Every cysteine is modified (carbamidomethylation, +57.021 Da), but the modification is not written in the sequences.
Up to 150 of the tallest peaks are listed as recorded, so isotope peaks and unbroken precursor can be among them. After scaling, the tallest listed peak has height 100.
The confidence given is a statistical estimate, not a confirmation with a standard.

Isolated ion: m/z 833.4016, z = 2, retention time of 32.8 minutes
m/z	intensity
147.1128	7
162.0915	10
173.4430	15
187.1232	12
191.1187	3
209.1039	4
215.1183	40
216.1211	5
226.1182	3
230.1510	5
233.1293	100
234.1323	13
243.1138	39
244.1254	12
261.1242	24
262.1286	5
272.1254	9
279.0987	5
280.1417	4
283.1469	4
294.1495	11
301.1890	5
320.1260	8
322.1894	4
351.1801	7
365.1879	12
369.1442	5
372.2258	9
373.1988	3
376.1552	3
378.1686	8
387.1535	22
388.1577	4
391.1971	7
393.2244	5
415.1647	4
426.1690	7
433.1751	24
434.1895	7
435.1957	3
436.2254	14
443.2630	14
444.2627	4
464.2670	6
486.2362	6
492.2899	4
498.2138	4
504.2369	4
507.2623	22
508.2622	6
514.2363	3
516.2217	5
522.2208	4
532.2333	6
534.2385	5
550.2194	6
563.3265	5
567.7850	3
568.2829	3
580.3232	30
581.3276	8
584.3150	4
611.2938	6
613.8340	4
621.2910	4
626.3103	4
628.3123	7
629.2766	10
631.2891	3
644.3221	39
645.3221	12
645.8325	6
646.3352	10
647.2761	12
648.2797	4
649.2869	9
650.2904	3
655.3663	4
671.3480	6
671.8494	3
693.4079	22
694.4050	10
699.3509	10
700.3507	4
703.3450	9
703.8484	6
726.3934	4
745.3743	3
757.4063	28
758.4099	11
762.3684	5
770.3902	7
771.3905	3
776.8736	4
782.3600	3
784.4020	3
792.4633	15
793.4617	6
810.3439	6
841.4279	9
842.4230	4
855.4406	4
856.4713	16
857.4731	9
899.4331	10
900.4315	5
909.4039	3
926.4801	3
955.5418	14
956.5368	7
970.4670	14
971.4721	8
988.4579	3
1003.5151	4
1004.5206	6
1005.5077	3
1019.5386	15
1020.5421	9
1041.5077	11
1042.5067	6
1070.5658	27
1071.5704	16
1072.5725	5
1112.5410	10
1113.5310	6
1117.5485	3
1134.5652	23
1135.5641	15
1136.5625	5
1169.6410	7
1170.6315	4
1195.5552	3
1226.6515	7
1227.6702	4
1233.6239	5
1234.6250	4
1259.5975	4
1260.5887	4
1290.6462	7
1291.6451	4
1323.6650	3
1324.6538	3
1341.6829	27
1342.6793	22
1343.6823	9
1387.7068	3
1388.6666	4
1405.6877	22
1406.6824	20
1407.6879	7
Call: (ac)-AFDGVDYVIHAAAM(ox)K, 85%
PTMs: acetylation on the N-terminus and oxidation on M14
Elemental formula: C75H112N18O23S
Calculated monoisotopic mass: 1664.7868 Da
Error: +1.1 ppm
Share of listed intensity explained: 67%
Bonds covered: 14 of 14
From protein: UDP-N-acetylglucosamine 4,6-dehydratase (pseB, Q8R6G1)
Protein positions: 78-92
Marked peaks: 147.1128 (y1) | 209.1039 (int. HA) | 230.1510 (y2-CH4SO) | 233.1293 (a2) | 234.1323 (a2 isotope) | 243.1138 (b2-H2O) | 261.1242 (b2) | 262.1286 (b2 isotope) | 272.1254 (int. DGV) | 279.0987 (int. DY) | 280.1417 (int. HAA) | 294.1495 (y2) | 301.1890 (y3-CH4SO) | 320.1260 (int. FDG) | 322.1894 (int. IHA) | 351.1801 (int. HAAA) | 365.1879 (y3) | 372.2258 (y4-CH4SO) | 376.1552 (b3) | 378.1686 (int. VDY) | 387.1535 (int. DGVD) | 388.1577 (int. DGVD isotope) | 393.2244 (int. IHAA) | 415.1647 (b4-H2O) | 433.1751 (b4) | 436.2254 (y4) | 443.2630 (y5-CH4SO) | 444.2627 (y5-CH4SO isotope) | 507.2623 (y5) | 508.2622 (y5 isotope) | 514.2363 (b5-H2O) | 567.7850 (y10 2+) | 568.2829 (y10 2+ isotope) | 580.3232 (y6-CH4SO) | 581.3276 (y6-CH4SO isotope) | 613.8340 (y12-CH4SO 2+) | 644.3221 (y6) | 645.3221 (y6 isotope) | 645.8325 (y12 2+) | 647.2761 (b6) | 648.2797 (b6 isotope) | 671.3480 (y13-CH4SO 2+) | 671.8494 (y13-CH4SO 2+ isotope) | 693.4079 (y7-CH4SO) | 694.4050 (y7-CH4SO isotope) | 703.3450 (y13 2+) | 703.8484 (y13 2+ isotope) | 757.4063 (y7) | 758.4099 (y7 isotope) | 776.8736 (y14 2+) | 810.3439 (b7) | 856.4713 (y8) | 857.4731 (y8 isotope) | 909.4039 (b8) | 955.5418 (y9-CH4SO) | 956.5368 (y9-CH4SO isotope) | 1019.5386 (y9) | 1020.5421 (y9 isotope) | 1070.5658 (y10-CH4SO) | 1071.5704 (y10-CH4SO isotope) | 1072.5725 (y10-CH4SO 2nd isotope) | 1117.5485 (y10-NH3) | 1134.5652 (y10) | 1135.5641 (y10 isotope) | 1136.5625 (y10 2nd isotope) | 1169.6410 (y11-CH4SO) | 1226.6515 (y12-CH4SO) | 1233.6239 (y11) | 1234.6250 (y11 isotope) | 1290.6462 (y12) | 1291.6451 (y12 isotope) | 1341.6829 (y13-CH4SO) | 1342.6793 (y13-CH4SO isotope) | 1343.6823 (y13-CH4SO 2nd isotope) | 1388.6666 (y13-NH3) | 1405.6877 (y13) | 1406.6824 (y13 isotope) | 1407.6879 (y13 2nd isotope)

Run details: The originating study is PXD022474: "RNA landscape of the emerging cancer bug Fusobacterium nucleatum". Taxonomy: Fusobacterium nucleatum subsp. nucleatum ATCC 23726. Sample details: strain: ATCC 23726. Protein digestion was performed with trypsin. Instrument: Orbitrap Fusion; fragmentation: HCD.